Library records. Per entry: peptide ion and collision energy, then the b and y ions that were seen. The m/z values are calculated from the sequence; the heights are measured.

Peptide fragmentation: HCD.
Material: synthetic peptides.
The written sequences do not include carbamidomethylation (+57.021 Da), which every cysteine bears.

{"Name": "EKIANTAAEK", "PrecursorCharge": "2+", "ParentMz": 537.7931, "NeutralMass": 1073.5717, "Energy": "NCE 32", "peak_list": [[147.113, 25, "y(1)"], [258.145, 20, "b(2)"], [276.155, 9, "y(2)"], [347.193, 14, "y(3)"], [371.229, 28, "b(3)"], [400.219, 6, "b(8) 2+"], [418.230, 11, "y(4)"], [473.272, 21, "y(9) 2+"], [519.277, 16, "y(5)"], [633.320, 28, "y(6)"], [704.357, 98, "y(7)"], [817.441, 100, "y(8)"]]}

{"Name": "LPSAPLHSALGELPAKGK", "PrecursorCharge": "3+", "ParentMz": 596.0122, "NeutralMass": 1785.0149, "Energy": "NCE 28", "peak_list": [[147.113, 9, "y(1)"], [204.134, 12, "y(2)"], [211.144, 35, "b(2)"], [250.663, 8, "y(5) 2+"], [298.176, 7, "b(3)"], [307.205, 4, "y(6) 2+"], [332.229, 7, "y(3)"], [358.708, 6, "b(7) 2+"], [369.213, 38, "b(4)"], [400.237, 5, "y(8) 2+"], [402.224, 8, "b(8) 2+"], [403.266, 2, "y(4)"], [437.743, 28, "b(9) 2+"], [456.779, 4, "y(9) 2+"], [466.266, 15, "b(5)"], [494.285, 9, "b(10) 2+"], [500.319, 60, "y(5)"], [535.814, 5, "y(11) 2+"], [579.350, 16, "b(6)"], [587.317, 32, "b(12) 2+"], [604.343, 16, "y(12) 2+"], [613.403, 18, "y(6)"], [643.859, 4, "b(13) 2+"], [660.885, 2, "y(13) 2+"], [692.385, 2, "b(14) 2+"], [709.412, 59, "y(14) 2+"], [716.409, 4, "b(7)"], [742.446, 6, "y(7)"], [744.930, 23, "y(15) 2+"], [788.446, 100, "y(16) 2+"], [799.467, 41, "y(8)"], [836.973, 62, "y(17) 2+"], [874.478, 7, "b(9)"], [912.551, 16, "y(9)"], [983.588, 10, "y(10)"], [987.562, 2, "b(10)"], [1070.620, 15, "y(11)"], [1173.626, 8, "b(12)"], [1207.679, 3, "y(12)"], [1286.710, 3, "b(13)"]]}

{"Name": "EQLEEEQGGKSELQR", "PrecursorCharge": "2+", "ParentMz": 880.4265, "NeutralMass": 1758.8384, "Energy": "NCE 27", "peak_list": [[175.119, 25, "y(1)"], [258.108, 58, "b(2)"], [303.178, 19, "y(2)"], [371.193, 22, "b(3)"], [632.336, 58, "y(5)"], [695.334, 20, "y(12) 2+"], [751.876, 71, "y(13) 2+"], [817.453, 30, "y(7)"], [874.474, 100, "y(8)"], [1002.533, 60, "y(9)"], [1131.575, 52, "y(10)"], [1260.618, 48, "y(11)"], [1389.661, 31, "y(12)"], [1502.745, 28, "y(13)"]]}

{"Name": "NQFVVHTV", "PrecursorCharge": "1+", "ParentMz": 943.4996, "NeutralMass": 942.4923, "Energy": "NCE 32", "peak_list": [[219.134, 3, "y(2)"], [243.109, 77, "b(2)"], [356.193, 71, "y(3)"], [390.177, 100, "b(3)"], [455.261, 20, "y(4)"], [489.246, 64, "b(4)"], [554.330, 7, "y(5)"], [588.314, 20, "b(5)"], [701.398, 8, "y(6)"], [725.373, 33, "b(6)"], [826.421, 20, "b(7)"]]}

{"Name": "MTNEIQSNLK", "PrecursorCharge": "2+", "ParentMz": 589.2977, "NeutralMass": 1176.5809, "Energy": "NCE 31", "peak_list": [[147.113, 14, "y(1)"], [233.095, 34, "b(2)"], [260.197, 7, "y(2)"], [347.138, 9, "b(3)"], [374.240, 14, "y(3)"], [461.272, 49, "y(4)"], [476.181, 22, "b(4)"], [523.777, 6, "y(9) 2+"], [702.414, 75, "y(6)"], [831.457, 48, "y(7)"], [945.500, 100, "y(8)"], [1046.548, 51, "y(9)"]]}

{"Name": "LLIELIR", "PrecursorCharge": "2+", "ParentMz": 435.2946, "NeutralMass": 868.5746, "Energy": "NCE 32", "peak_list": [[175.119, 10, "y(1)"], [227.175, 24, "b(2)"], [288.203, 4, "y(2)"], [322.211, 1, "y(5) 2+"], [340.259, 1, "b(3)"], [378.753, 3, "y(6) 2+"], [401.287, 17, "y(3)"], [469.302, 1, "b(4)"], [530.330, 40, "y(4)"], [643.414, 100, "y(5)"], [756.498, 21, "y(6)"]]}

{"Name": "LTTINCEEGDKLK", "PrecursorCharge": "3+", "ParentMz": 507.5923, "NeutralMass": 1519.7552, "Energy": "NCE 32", "peak_list": [[147.113, 27, "y(1)"], [194.650, 3, "y(3) 2+"], [215.139, 77, "b(2)"], [260.197, 19, "y(2)"], [280.674, 5, "y(5) 2+"], [316.187, 4, "b(3)"], [345.195, 2, "y(6) 2+"], [388.292, 26, "y(3)"], [429.271, 1, "b(4)"], [489.732, 19, "y(8) 2+"], [503.319, 5, "y(4)"], [546.753, 100, "y(9) 2+"], [560.340, 48, "y(5)"], [603.295, 50, "y(10) 2+"], [653.819, 82, "y(11) 2+"], [687.832, 1, "b(12) 2+"], [689.383, 46, "y(6)"], [704.343, 60, "y(12) 2+"], [818.425, 30, "y(7)"], [961.430, 3, "b(8)"], [978.456, 34, "y(8)"], [1092.499, 78, "y(9)"], [1205.583, 10, "y(10)"], [1261.573, 2, "b(11)"]]}

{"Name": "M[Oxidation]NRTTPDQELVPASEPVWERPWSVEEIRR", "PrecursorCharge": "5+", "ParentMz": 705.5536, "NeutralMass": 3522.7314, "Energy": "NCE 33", "peak_list": [[175.119, 20, "y(1)"], [222.656, 5, "y(3) 2+"], [287.177, 2, "y(4) 2+"], [310.645, 1, "b(5) 2+"], [401.233, 1, "y(6) 2+"], [416.685, 2, "b(7) 2+"], [418.187, 1, "b(3)"], [444.304, 2, "y(3)"], [480.714, 14, "b(8) 2+"], [519.234, 2, "b(4)"], [545.235, 46, "b(9) 2+"], [573.347, 2, "y(4)"], [586.315, 3, "y(9) 2+"], [601.777, 10, "b(10) 2+"], [613.660, 17, "y(14) 3+"], [620.282, 27, "b(5)"], [656.674, 3, "y(15) 3+"], [664.365, 3, "y(10) 2+"], [685.685, 11, "y(16) 3+"], [702.389, 1, "y(5)"], [709.364, 12, "y(17) 3+"], [728.886, 2, "y(11) 2+"], [741.715, 100, "y(18) 3+"], [774.738, 6, "y(19) 3+"], [812.432, 1, "y(20) 3+"], [821.926, 4, "y(12) 2+"], [832.362, 8, "b(7)"], [871.460, 2, "y(13) 2+"], [919.987, 28, "y(14) 2+"], [941.457, 1, "b(24) 3+"], [960.420, 4, "b(8)"], [984.508, 2, "y(15) 2+"], [1028.024, 12, "y(16) 2+"], [1063.542, 8, "y(17) 2+"], [1089.463, 16, "b(9)"], [1112.069, 3, "y(18) 2+"], [1171.622, 1, "y(9)"], [1202.547, 7, "b(10)"], [1301.615, 4, "b(11)"]]}